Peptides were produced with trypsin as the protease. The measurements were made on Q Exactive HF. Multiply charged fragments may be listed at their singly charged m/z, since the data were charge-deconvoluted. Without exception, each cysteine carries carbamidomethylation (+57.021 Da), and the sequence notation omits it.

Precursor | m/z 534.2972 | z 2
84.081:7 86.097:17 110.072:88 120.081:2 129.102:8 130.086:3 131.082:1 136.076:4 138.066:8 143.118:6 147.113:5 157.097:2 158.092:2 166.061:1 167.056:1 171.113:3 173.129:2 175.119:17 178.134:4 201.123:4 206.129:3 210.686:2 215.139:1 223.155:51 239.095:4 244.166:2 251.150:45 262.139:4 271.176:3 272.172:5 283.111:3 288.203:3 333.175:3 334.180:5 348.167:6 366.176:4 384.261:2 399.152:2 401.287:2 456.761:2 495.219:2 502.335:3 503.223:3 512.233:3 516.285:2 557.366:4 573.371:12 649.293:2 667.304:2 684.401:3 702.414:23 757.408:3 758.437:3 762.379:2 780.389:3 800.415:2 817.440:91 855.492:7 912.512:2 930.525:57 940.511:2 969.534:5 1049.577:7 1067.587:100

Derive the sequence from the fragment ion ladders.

The precursor's neutral mass is 1066.580 Da, given m/z 534.2972 and charge 2+.

In the y series, reading runs from the C-terminus and begins at water plus a proton (19.018):
y1 175.119: +156.101 = R
y2 288.203: +113.084 = L/I
y3 401.287: +113.084 = L/I
y4 502.335: +101.048 = T
y5 573.371: +71.036 = A
y6 702.414: +129.043 = E
y7 817.440: +115.026 = D
y8 930.525: +113.085 = L/I
Delta mass, final y ion to intact peptide (MH+): 137.06 = H

b ions, from the N-terminus, starting at a proton (1.007):
b2 251.150: +250.143 = perhaps H + L/I (order unknown)
b3 366.176: +115.026 = D
b4 495.219: +129.043 = E
b6 667.304: +172.085 = perhaps A + T (order unknown)
b7 780.389: +113.085 = L/I
Last b ion to whole peptide (MH+, less water): 269.19 = perhaps L/I + R (order unknown)

Assigned peptide HLDEATLLR, theoretical mass 1066.577 Da. These steps cannot tell L from I.

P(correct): 99%
Fragment assignments: immonium L/I = 86.10, immonium H = 110.07, y1-NH3 = 158.09, y1 = 175.12, int(TL) = 215.14, a2 = 223.16, b2 = 251.15, y2-NH3 = 271.18, y2 = 288.20, b3-H2O = 348.17, b3 = 366.18, y3-NH3 = 384.26, y3 = 401.29, y8-H2O++ = 456.76, b4 = 495.22, y4 = 502.34, y5 = 573.37, b6-H2O = 649.29, b6 = 667.30, y6-H2O = 684.40, y6 = 702.41, b7-H2O = 762.38, b7 = 780.39, y7-NH3 = 800.42, y7 = 817.44, y8-H2O = 912.51, y8 = 930.53, prec = 1067.59